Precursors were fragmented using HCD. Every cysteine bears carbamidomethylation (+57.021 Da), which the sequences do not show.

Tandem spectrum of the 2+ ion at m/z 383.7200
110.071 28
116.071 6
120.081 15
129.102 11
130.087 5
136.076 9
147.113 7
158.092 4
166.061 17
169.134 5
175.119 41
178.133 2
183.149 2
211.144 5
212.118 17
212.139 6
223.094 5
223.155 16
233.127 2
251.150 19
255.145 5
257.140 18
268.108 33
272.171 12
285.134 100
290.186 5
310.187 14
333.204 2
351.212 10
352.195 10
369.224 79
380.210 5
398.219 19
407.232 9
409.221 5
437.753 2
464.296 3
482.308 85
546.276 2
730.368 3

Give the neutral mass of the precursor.
765.425 Da, i.e. (m/z − 1.00728) × 2.

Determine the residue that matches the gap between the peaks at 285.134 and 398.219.
The step is 113.085; leucine or isoleucine (L/I) has residue mass 113.084 and matches it.

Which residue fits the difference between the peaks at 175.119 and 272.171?
Gap: 97.052 | Match: proline (P) | Residue mass: 97.053

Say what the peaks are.
y1 +R	175.119
y2 +P	272.171
y3 +P	369.224
y4 +L	482.308
y5++ +H	310.187
b2 +FH	285.134
b3 +L	398.219
y1-NH3	158.092
y2-NH3	255.145
y3-H2O	351.212
y3-NH3	352.195
y4-H2O	464.296
b3-H2O	380.210
a2	257.140
internal LP-CO	183.149
internal LP	211.144
internal HL-CO	223.155
internal HL	251.150
immonium H	110.071
immonium F	120.081

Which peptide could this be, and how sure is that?
1. FHLPPR | almost certain, 99%

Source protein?
Late secretory pathway protein AVL9 homolog (AVL9, Q8NBF6), residues 76 to 81; the same sequence is also encoded elsewhere (other genes: 1).

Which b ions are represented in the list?
b2 and b3.

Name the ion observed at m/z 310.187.
The signal at m/z 310.187 corresponds to y5++, namely the last 5 residues (HLPPR), charge 2+.

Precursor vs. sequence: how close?
A theoretical m/z of 383.7216 puts the error at -4.1 ppm.